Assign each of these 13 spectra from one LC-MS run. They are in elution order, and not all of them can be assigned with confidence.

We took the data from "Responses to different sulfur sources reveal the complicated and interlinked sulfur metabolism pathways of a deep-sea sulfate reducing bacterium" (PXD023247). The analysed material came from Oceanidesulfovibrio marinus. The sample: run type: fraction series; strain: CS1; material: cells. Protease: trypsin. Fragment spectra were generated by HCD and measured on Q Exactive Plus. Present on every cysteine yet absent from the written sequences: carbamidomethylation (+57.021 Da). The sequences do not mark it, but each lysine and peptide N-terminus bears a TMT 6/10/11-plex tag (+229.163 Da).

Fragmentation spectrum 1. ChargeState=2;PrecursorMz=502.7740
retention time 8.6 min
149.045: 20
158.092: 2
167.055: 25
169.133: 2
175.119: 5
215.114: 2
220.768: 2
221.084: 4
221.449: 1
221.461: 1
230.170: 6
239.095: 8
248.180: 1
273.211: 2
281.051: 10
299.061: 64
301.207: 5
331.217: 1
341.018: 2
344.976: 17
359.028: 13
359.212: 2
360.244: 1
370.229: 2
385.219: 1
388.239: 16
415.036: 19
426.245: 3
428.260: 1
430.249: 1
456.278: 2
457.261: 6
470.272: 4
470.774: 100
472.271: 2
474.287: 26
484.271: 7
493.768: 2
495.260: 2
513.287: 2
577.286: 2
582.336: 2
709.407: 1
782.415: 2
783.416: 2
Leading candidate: EAM[+15.9949]PVGR
How sure: strong
Competing matches: none in contention
Matched intensity: 32%
Cleavages seen: 4 of 6
Labelled peaks: {"parent-CH4SO++": 470.774, "tag ion": 230.170, "y1": 175.119, "b3-CH4SO": 513.287, "b3": 577.286, "b1": 359.212, "y1-NH3": 158.092, "y2-NH3": 215.114, "parent-H2O++": 493.768, "y6-CH4SO": 582.336, "a1": 331.217, "b2": 430.249, "b5-CH4SO": 709.407, "y4": 428.260}

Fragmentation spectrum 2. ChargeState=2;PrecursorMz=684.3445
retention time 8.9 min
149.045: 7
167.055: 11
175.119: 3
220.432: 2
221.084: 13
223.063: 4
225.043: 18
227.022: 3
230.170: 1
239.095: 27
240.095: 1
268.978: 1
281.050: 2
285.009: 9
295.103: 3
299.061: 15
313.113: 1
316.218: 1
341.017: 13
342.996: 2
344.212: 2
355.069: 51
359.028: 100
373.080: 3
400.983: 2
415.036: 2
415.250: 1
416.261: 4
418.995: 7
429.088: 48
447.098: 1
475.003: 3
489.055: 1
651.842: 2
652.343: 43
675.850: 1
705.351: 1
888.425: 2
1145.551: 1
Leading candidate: NAM[+15.9949]TSSDQIR
How sure: strong
Competing matches: none in contention
Matched intensity: 14%
Cleavages seen: 5 of 9
Labelled peaks: {"parent-CH4SO++": 652.343, "y3": 416.261, "y1": 175.119, "b7-CH4SO": 888.425, "b1": 344.212, "tag ion": 230.170, "a1": 316.218, "y6": 705.351, "b2": 415.250}

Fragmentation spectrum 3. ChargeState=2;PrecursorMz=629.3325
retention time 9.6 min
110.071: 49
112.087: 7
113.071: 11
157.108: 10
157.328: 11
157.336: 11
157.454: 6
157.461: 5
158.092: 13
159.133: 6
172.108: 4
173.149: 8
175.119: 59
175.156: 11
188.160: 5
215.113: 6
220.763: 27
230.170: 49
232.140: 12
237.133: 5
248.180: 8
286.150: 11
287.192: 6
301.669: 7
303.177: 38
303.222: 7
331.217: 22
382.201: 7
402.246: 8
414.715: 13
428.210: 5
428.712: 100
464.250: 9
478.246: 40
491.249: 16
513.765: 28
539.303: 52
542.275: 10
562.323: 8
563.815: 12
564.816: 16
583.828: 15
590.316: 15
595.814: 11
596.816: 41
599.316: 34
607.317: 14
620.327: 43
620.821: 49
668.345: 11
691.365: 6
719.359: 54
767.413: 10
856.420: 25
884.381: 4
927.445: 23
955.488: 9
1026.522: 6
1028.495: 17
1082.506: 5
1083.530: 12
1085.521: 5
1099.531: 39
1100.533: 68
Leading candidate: TCVEHVAGR
How sure: very strong
Competing matches: none in contention
Matched intensity: 64%
Cleavages seen: 8 of 8
Protein match: 4-hydroxy-tetrahydrodipicolinate synthase (dapA, A0A6P1ZDE2)
Labelled peaks: {"b5++": 428.712, "y1": 175.119, "b4": 719.359, "y5": 539.303, "tag ion": 230.170, "parent-NH3++": 620.821, "imm(H)": 110.071, "parent-H2O++": 620.327, "b6++": 478.246, "y3": 303.177, "b7++": 513.765, "b5": 856.420, "y8": 927.445, "b1": 331.217, "b2": 491.249, "b3": 590.316, "y1-NH3": 158.092, "y2": 232.140, "y3-NH3": 286.150, "y6": 668.345, "b8++": 542.275, "y7": 767.413, "y1-H2O": 157.108, "b6": 955.488, "y4": 402.246, "a3": 562.323, "a1": 303.222, "imm(R-NH3)": 112.087, "b7": 1026.522, "a4": 691.365, "y2-NH3": 215.113, "int HV": 237.133}

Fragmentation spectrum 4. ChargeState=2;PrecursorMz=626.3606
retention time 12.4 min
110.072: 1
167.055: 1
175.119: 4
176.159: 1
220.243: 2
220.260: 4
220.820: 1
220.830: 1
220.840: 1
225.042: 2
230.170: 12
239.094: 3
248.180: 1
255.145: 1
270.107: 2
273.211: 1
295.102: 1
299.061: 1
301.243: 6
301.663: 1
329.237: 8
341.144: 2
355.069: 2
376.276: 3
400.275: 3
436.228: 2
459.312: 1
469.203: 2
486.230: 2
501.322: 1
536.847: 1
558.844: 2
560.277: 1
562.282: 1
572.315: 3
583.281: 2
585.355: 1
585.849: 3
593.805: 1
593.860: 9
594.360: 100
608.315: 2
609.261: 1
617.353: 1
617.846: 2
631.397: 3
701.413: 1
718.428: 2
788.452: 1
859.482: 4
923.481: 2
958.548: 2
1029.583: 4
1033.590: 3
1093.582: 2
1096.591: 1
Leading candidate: VATNNM[+15.9949]K
How sure: strong
Competing matches: none in contention
Matched intensity: 61%
Cleavages seen: 4 of 6
Protein match: 2-oxoglutarate oxidoreductase (DQK91_04190, A0A6P1ZN89)
Labelled peaks: {"parent-CH4SO++": 594.360, "tag ion": 230.170, "b1": 329.237, "a1": 301.243, "y6-CH4SO": 859.482, "b2": 400.275, "y1": 376.276, "parent-NH3++": 617.846, "y6": 923.481, "parent-H2O++": 617.353, "b3": 501.322, "y2-CH4SO": 459.312}

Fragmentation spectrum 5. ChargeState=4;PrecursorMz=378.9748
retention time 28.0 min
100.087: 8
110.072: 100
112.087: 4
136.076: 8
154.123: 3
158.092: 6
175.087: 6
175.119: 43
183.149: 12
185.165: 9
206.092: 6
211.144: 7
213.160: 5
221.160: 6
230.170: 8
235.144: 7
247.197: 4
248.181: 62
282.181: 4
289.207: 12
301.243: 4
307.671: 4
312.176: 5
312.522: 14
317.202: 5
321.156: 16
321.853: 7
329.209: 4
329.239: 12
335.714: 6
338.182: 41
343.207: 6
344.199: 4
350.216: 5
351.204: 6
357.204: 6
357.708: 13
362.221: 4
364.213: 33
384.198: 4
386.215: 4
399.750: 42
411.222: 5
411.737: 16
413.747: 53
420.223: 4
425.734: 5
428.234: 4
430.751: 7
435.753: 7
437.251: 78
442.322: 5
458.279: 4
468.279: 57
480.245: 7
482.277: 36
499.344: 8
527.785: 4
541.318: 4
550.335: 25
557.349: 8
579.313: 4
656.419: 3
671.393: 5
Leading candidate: LSQEIEAHK
How sure: weak
Competing matches: none in contention
Labelled peaks: {"imm(H)": 110.072, "y5++": 413.747, "tag ion": 230.170, "y4++": 357.204, "b3-NH3": 541.318}

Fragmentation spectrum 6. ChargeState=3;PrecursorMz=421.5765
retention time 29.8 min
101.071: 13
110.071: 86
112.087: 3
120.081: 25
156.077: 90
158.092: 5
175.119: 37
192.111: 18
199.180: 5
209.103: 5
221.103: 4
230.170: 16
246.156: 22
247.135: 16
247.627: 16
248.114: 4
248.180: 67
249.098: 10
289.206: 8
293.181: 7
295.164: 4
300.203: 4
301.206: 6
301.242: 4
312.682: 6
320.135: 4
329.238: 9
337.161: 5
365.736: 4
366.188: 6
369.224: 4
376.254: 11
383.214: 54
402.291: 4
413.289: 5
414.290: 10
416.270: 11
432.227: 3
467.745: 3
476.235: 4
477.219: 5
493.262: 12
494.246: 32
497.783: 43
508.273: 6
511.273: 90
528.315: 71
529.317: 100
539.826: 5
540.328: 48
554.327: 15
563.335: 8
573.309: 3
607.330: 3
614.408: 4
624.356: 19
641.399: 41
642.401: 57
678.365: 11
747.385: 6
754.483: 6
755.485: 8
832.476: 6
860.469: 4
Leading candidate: VTIATNMAGR
How sure: very weak
Competing matches: none in contention
Labelled peaks: {"y1": 175.119, "tag ion": 230.170, "b1": 329.238, "y4-NH3++": 209.103, "y1-NH3": 158.092, "a1": 301.242, "a2": 402.291, "b4": 614.408, "y9++": 467.745, "imm(R-NH3)": 112.087}

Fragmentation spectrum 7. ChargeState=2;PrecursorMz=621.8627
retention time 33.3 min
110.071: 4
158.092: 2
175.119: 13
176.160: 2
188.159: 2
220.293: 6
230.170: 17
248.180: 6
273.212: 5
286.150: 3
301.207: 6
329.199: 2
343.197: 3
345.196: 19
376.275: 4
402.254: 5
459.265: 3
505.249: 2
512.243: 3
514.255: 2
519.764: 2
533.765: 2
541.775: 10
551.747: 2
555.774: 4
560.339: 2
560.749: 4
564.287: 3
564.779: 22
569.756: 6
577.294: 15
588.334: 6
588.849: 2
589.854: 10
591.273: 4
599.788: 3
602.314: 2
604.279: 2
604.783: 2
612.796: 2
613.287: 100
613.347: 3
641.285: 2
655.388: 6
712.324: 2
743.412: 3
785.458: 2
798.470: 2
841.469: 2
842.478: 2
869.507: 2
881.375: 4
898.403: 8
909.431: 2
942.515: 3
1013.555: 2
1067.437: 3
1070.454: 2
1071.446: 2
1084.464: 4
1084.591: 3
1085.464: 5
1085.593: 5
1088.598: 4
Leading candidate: ATWPLAAQR
How sure: very strong
Competing matches: none in contention
Matched intensity: 20%
Cleavages seen: 6 of 8
Labelled peaks: {"tag ion": 230.170, "y1": 175.119, "b3": 588.334, "y6": 655.388, "b1": 301.207, "b2": 402.254, "a1": 273.212, "y8": 942.515, "parent-NH3++": 613.347, "y2-NH3": 286.150, "b6": 869.507, "y7 iso1": 842.478, "y7": 841.469, "a3": 560.339, "b5": 798.470, "y1-NH3": 158.092}

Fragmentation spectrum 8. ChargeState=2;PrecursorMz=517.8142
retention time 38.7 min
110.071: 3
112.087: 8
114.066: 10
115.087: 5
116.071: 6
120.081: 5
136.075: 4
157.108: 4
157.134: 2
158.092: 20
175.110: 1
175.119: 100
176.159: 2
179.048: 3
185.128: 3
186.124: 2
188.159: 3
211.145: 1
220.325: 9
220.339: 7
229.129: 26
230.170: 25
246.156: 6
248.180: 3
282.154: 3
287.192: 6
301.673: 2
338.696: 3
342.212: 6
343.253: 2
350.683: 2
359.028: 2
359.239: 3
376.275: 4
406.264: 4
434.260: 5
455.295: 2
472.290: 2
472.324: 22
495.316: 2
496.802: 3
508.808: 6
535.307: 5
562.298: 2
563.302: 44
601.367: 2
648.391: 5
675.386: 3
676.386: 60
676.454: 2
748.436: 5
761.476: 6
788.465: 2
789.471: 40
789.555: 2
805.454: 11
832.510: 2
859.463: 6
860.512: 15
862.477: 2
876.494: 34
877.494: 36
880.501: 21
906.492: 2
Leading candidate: GFELLAR
How sure: very strong
Competing matches: none in contention
Matched intensity: 68%
Cleavages seen: 6 of 6
Labelled peaks: {"y1": 175.119, "b4": 676.386, "b3": 563.302, "b5": 789.471, "y2-NH3": 229.129, "tag ion": 230.170, "y4": 472.324, "y1-NH3": 158.092, "b6": 860.512, "imm(R-NH3)": 112.087, "parent-H2O++": 508.808, "b1": 287.192, "a5": 761.476, "y2": 246.156, "y3-NH3": 342.212, "a3": 535.307, "imm(F)": 120.081, "a4": 648.391, "y6": 748.436, "b2": 434.260, "y1-H2O": 157.108, "a2": 406.264, "int LA": 185.128, "y3": 359.239, "a6": 832.510, "y5": 601.367, "int LA-CO": 157.134, "y4-NH3": 455.295}

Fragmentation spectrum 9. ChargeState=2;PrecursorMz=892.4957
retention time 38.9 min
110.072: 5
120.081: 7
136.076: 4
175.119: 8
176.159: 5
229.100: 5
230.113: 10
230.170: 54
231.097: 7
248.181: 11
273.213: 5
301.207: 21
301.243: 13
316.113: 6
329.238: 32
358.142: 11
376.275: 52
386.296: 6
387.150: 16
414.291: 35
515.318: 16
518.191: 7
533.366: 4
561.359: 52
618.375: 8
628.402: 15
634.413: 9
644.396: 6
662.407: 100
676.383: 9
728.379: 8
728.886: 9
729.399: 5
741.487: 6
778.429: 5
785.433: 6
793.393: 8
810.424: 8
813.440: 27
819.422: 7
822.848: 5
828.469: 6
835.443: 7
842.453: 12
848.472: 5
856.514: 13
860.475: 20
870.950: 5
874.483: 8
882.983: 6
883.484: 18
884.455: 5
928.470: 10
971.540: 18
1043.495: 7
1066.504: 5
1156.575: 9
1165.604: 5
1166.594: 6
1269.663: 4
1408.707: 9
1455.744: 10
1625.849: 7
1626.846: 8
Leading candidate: VWILDDHGQDK
How sure: very strong
Competing matches: none in contention
Matched intensity: 41%
Cleavages seen: 8 of 10
Labelled peaks: {"tag ion": 230.170, "y1": 376.275, "b1": 329.238, "y5": 813.440, "b6": 971.540, "parent-H2O++": 883.484, "b2": 515.318, "b3": 628.402, "b5": 856.514, "a1": 301.243, "y6": 928.470, "y10": 1455.744, "y10++ iso1": 728.886, "y4": 676.383, "y8": 1156.575, "b10": 1408.707, "y10++": 728.379, "y7": 1043.495, "b4": 741.487, "imm(H)": 110.072, "y9": 1269.663}

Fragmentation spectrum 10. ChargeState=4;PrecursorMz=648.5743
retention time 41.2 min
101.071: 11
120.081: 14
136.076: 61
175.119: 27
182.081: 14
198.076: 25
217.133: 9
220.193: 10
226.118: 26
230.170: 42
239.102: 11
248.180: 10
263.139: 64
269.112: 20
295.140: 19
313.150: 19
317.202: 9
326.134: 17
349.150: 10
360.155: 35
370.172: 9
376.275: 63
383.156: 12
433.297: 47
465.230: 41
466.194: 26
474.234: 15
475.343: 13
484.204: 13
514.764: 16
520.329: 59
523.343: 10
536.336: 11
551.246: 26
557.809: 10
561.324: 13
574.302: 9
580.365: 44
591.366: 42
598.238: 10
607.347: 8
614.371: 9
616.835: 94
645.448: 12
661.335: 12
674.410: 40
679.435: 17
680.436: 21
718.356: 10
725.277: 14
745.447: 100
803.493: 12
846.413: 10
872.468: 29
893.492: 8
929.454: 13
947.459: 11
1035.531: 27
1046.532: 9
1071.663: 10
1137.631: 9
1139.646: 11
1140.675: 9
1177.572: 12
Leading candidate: ESQSGQTVMPFDYSDVASGK
How sure: very strong
Competing matches: none in contention
Matched intensity: 33%
Cleavages seen: 11 of 19
Protein match: Polysaccharide export protein (DQK91_20355, A0A6P1ZE79)
Labelled peaks: {"y1": 376.275, "imm(Y)": 136.076, "y3": 520.329, "y2": 433.297, "y4": 591.366, "tag ion": 230.170, "int PFD": 360.155, "int PFDYSD": 725.277, "imm(F)": 120.081, "b7-H2O": 929.454, "b9": 1177.572, "b4": 661.335, "imm(Q)": 101.071, "b7": 947.459, "b6": 846.413, "b5": 718.356, "b8": 1046.532, "b3": 574.302}

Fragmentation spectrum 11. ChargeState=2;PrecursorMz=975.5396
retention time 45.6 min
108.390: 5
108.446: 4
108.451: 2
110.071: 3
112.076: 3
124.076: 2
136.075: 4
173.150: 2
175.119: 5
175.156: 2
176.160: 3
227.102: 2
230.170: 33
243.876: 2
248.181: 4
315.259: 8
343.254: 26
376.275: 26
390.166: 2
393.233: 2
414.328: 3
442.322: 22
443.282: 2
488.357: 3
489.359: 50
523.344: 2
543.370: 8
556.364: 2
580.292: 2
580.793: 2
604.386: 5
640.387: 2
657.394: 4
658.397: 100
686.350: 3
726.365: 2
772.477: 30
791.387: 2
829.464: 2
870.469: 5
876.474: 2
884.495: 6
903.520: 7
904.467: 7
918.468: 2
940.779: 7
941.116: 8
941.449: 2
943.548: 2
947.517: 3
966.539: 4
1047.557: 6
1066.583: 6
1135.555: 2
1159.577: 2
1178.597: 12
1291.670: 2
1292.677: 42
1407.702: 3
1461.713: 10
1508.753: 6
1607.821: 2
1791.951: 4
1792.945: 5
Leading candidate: LVTDPEYMPADIK
How sure: very strong
Competing matches: none in contention
Matched intensity: 79%
Cleavages seen: 10 of 12
Labelled peaks: {"b4": 658.397, "y2": 489.359, "y9": 1292.677, "tag ion": 230.170, "y5": 772.477, "y1": 376.275, "b1": 343.254, "b2": 442.322, "b8": 1178.597, "b11": 1461.713, "b3": 543.370, "a1": 315.259, "y6": 903.520, "b6": 884.495, "y11": 1508.753, "b7": 1047.557, "y7": 1066.583, "y3": 604.386, "parent-H2O++": 966.539, "imm(Y)": 136.075, "a2": 414.328, "y10": 1407.702, "b4-H2O": 640.387, "int PEY": 390.166, "y12": 1607.821, "int PE": 227.102}

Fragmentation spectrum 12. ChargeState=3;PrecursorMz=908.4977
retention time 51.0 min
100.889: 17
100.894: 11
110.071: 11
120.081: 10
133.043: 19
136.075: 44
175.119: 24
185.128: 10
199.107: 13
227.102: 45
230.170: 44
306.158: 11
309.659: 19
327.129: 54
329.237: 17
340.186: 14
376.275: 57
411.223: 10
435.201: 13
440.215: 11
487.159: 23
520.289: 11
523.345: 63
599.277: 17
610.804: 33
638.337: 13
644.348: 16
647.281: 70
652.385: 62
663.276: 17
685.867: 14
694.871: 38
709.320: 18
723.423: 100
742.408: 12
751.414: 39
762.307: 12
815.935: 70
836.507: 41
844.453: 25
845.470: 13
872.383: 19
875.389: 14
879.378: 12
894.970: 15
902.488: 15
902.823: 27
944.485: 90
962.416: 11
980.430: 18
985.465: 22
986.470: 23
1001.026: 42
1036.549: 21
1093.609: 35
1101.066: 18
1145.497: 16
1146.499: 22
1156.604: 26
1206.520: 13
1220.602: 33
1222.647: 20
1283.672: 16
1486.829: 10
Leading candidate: EARPEVQFTTLEGEALAEFK
How sure: very strong
Competing matches: none in contention
Matched intensity: 55%
Cleavages seen: 11 of 19
Protein match: C4-dicarboxylate ABC transporter substrate-binding protein (DQK91_04470, A0A6P1ZK02)
Labelled peaks: {"y4": 723.423, "b15++": 944.485, "b12++": 815.935, "y2": 523.345, "y3": 652.385, "y1": 376.275, "int PE": 227.102, "tag ion": 230.170, "b16++": 1001.026, "y5": 836.507, "b11++": 751.414, "b10++": 694.871, "y8": 1093.609, "parent-NH3+++": 902.823, "b13++": 844.453, "b17++": 1036.549, "y9": 1222.647, "b18++": 1101.066, "b9++": 644.348, "parent-H2O+++": 902.488, "b10-H2O++": 685.867, "int PE-CO": 199.107, "b11-H2O++": 742.408, "b7++": 520.289, "imm(F)": 120.081, "int AL": 185.128}
Apparently also in the isolation window: TACM[+15.9949]YICPNDLM[+15.9949]ILDPDEMR/3 at m/z 907.08, with y1 175.119, y2 306.158, y3 435.201, y5 647.281, b4 709.320, y6 762.307, b5 872.383, y7 875.389, b6 985.465, b7 1145.497

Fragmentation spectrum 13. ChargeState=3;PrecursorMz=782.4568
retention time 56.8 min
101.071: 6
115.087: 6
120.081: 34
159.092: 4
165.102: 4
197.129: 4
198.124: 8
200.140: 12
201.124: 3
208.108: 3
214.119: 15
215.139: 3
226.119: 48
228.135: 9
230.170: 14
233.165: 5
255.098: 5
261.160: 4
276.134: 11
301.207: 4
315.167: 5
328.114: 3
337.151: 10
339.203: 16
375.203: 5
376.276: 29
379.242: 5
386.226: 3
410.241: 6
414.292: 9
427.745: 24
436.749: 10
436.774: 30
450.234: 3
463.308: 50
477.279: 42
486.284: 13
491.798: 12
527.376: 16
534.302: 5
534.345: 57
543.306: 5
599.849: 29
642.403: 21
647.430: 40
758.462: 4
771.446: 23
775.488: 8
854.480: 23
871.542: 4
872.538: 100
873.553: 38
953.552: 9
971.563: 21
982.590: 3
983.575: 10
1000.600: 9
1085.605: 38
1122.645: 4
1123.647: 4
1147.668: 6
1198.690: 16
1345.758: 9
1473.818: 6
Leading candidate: AIIDETVNLFQPQLASK
How sure: very strong
Competing matches: none in contention
Matched intensity: 77%
Cleavages seen: 15 of 16
Labelled peaks: {"y6": 872.538, "y3": 534.345, "y2": 463.308, "int QP": 226.119, "y4": 647.430, "b8": 1085.605, "imm(F)": 120.081, "y6++": 436.774, "y1": 376.276, "b6-H2O": 854.480, "b5": 771.446, "b7": 971.563, "b4": 642.403, "b9": 1198.690, "int PQL": 339.203, "b3": 527.376, "int VN": 214.119, "tag ion": 230.170, "y7-H2O++": 491.798, "int NL-CO": 200.140, "int FQ": 276.134, "y7-NH3": 983.575, "b2": 414.292, "int NL": 228.135, "y7": 1000.600, "b7-H2O": 953.552, "b10": 1345.758, "y5": 775.488, "int QP-CO": 198.124, "imm(Q)": 101.071, "int PQLA": 410.241, "y8": 1147.668, "b11": 1473.818, "int LF-CO": 233.165, "int NLF": 375.203, "int TVN": 315.167, "y5-H2O++": 379.242, "y5-NH3": 758.462, "b1": 301.207, "int LF": 261.160, "int TV": 201.124, "y7-H2O": 982.590}